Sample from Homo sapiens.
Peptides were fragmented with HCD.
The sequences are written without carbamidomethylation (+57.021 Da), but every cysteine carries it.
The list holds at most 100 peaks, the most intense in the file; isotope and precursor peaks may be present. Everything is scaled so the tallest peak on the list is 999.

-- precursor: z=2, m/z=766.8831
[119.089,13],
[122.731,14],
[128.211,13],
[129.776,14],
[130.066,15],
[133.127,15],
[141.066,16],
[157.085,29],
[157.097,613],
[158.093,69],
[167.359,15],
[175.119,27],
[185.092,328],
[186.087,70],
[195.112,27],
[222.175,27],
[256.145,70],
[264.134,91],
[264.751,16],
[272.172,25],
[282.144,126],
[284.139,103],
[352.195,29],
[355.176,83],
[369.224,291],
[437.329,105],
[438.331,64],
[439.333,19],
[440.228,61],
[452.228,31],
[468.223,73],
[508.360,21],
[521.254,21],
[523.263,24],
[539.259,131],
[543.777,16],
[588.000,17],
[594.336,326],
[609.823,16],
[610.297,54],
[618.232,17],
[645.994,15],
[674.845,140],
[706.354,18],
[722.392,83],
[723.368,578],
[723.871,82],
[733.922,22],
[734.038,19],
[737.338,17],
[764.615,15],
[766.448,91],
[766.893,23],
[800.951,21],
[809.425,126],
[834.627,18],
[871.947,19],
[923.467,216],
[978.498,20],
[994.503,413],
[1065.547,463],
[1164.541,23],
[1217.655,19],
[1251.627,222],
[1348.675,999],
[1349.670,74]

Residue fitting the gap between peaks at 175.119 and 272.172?
Spacing 97.053 -> proline (P), residue mass 97.053.

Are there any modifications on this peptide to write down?
Negative.

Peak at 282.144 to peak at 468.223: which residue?
Delta = 186.079; match: tryptophan (W) (residue mass 186.079).

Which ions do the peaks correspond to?
157.097 a2+ | 158.093 y1-NH3+ | 175.119 y1+ | 185.092 b2+ | 186.087 internal AN | 195.112 internal PP | 256.145 internal PW-CO | 264.134 b3-H2O+ | 272.172 y2+ | 282.144 b3+ | 284.139 internal PW | 352.195 y3-NH3+ | 355.176 internal PWA | 369.224 y3+ | 440.228 a4+ | 452.228 internal PPWA | 468.223 b4+ | 521.254 b5-H2O+ | 523.263 internal PPWAA | 539.259 b5+ | 594.336 y5+ | 610.297 b6+ | 674.845 y12++ | 722.392 y6+ | 723.368 y13++ | 723.871 y13++ 13C | 809.425 y7+ | 923.467 y8+ | 994.503 y9+ | 1065.547 y10+ | 1164.541 b11+ | 1251.627 y11+ | 1348.675 y12+ | 1349.670 y12+ 13C

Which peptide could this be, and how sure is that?
1) SPPWAANSQPQPPR (confidence 0.99)

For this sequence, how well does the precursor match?
Theoretical m/z = 766.8839, thus error = -1.0 ppm.